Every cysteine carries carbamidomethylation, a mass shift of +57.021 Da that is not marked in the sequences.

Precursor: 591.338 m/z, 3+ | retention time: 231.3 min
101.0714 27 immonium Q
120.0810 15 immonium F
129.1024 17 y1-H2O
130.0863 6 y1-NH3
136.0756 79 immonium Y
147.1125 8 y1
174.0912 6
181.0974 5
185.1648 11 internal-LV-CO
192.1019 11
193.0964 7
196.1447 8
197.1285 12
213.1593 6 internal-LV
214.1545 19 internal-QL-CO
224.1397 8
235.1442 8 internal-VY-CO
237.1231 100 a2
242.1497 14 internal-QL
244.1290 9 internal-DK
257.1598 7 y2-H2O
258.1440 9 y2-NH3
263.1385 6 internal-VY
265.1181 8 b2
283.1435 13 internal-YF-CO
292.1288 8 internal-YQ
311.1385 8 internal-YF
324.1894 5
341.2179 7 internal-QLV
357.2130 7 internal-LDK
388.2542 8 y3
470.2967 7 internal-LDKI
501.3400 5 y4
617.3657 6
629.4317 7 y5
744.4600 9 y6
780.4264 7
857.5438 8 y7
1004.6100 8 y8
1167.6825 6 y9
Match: TYQLVYFLDKILQK (confidence 0.99)
Chemical formula: C86H134N18O22 | Calculated mass: 1770.9920 Da | Explained intensity: 86% | Taxon: Homo sapiens | Neutral mass: 1770.992 Da

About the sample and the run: The biological material was derived from Homo sapiens. Conditions of this sample: material: peripheral blood mononuclear cells; treatment: untreated control; extract: cytoplasmic proteins; method: LC-MS/MS, Q Exactive. The sample was digested using trypsin. The data were collected using HCD fragmentation.